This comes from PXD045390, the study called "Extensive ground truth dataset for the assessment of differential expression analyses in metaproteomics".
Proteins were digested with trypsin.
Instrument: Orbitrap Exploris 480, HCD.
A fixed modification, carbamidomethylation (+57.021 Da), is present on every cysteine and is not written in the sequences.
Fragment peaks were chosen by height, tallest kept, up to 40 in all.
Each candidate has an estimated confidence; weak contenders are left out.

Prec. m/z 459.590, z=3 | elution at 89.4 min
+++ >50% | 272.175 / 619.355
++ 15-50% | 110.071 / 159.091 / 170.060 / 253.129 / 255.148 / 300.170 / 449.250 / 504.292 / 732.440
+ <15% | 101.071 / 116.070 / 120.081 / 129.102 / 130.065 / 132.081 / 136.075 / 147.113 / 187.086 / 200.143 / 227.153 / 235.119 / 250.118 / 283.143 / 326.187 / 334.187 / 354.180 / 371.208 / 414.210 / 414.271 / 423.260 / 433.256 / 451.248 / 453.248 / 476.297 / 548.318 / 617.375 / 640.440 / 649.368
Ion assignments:
| m/z | ion |
|---|---|
| 147.113 | y1 +K |
| 423.260 | y3 +YL |
| 414.210 | b3 +HYI |
| 129.102 | y1-H2O |
| 255.148 | b4-H2O++ |
| 101.071 | immonium Q |
| 110.071 | immonium H |
| 136.075 | immonium Y |
Call: HYILQDALYLK (prob. 0.90)
Mods: none | Backbone bonds with an ion: 3 of 10 | Order not fixed by the main ion series: H1-I3, L4-L8, Y9-L10
Likely also present: WIAVPVHP [z=2] - y1 116.070, y2 253.129, b2 300.170, b3 371.208, y4 449.250, y5 548.318, y6 619.355, y7 732.440